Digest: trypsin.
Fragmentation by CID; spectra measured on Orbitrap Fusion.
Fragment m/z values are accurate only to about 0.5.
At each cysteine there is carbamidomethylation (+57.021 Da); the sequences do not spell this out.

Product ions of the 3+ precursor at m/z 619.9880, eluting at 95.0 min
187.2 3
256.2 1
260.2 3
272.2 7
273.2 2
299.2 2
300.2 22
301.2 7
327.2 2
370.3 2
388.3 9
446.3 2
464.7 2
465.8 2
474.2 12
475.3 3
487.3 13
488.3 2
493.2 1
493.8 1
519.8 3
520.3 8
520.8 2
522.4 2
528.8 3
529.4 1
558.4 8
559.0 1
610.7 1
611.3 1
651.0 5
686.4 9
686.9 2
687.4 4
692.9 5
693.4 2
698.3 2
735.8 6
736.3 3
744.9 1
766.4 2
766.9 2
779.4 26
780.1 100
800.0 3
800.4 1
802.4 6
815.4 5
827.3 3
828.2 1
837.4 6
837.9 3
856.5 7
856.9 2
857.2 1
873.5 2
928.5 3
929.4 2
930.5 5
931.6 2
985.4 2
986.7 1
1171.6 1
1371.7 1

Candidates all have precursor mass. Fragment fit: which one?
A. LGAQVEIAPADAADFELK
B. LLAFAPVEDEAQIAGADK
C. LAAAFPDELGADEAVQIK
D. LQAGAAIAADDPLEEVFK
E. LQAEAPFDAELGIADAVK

Chosen: C (LAAAFPDELGADEAVQIK). Matched b and y ions stand at 4 for A, 0 for B, 22 for C, 5 for D and 3 for E.

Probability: 0.99
Ion assignments: y2 260.2; y3 388.3; y4 487.3; y5 558.4; y7 802.4; y8 873.5; y9 930.5; y9 2+ 465.8; y13 2+ 692.9; y14 2+ 766.4; y16 2+ 837.4; b4 327.2; b5 474.2; b7 686.4; b8 815.4; b9 928.5; b10 985.4; b11 2+ 528.8; b12 1171.6; b13 2+ 651.0; b15 2+ 735.8; b16 2+ 800.0; b11-H2O 2+ 519.8; a5 446.3; b5 M+1 475.3; y4 M+1 488.3; b9 M+1 929.4; y9 M+1 931.6